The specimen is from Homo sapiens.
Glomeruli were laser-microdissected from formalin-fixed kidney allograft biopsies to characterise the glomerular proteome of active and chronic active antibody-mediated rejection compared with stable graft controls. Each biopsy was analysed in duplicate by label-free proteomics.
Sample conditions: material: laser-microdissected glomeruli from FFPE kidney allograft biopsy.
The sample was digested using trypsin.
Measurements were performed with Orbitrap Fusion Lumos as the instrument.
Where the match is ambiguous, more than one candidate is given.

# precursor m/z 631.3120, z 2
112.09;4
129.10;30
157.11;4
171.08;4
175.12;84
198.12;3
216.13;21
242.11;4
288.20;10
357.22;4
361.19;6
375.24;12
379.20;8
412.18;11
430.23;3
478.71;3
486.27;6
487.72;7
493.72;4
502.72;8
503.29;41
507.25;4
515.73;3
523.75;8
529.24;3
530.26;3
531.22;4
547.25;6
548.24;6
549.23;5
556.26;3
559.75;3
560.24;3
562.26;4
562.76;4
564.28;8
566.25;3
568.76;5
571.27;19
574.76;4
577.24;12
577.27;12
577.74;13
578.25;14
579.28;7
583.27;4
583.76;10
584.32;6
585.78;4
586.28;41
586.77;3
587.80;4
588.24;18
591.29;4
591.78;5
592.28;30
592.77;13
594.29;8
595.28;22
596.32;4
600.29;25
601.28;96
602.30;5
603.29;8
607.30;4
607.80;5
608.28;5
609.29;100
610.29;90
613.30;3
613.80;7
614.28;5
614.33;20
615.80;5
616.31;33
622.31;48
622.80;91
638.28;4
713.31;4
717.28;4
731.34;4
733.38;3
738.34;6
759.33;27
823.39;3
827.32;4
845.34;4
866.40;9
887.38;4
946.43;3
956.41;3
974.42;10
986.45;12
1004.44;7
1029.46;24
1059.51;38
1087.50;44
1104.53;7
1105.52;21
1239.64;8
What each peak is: 175.12: y1 +R, 288.20: y2 +L, 375.24: y3 +S, 503.29: y4 +Q, 523.75: y8++, 587.80: y9++ +K, 216.13: b2 +SK, 379.20: b3 +Y, 507.25: b4 +Q, 759.33: b6 +TE[+21.9819], 887.38: b7 +Q, 974.42: b8 +S, 487.72: b8++, 1087.50: b9 +L, 157.11: y1-H2O, 357.22: y3-H2O, 486.27: y4-NH3, 738.34: y6-NH3, 866.40: y7-NH3, 1029.46: y8-NH3, 579.28: y9-NH3++, 198.12: b2-H2O, 361.19: b3-H2O, 956.41: b8-H2O, 478.71: b8-H2O++, 731.34: a6, 946.43: a8, 1059.51: a9, 622.31: precursor-H2O++, 622.80: precursor-NH3++, 112.09: imm(R-NH3)
Shortlist: {"SKYQTEQSLR, carrying a sodium ion in place of a proton (+21.982 Da) at an undetermined site": "90%"}
Taxon: Homo sapiens | Observed mass: 1260.609 Da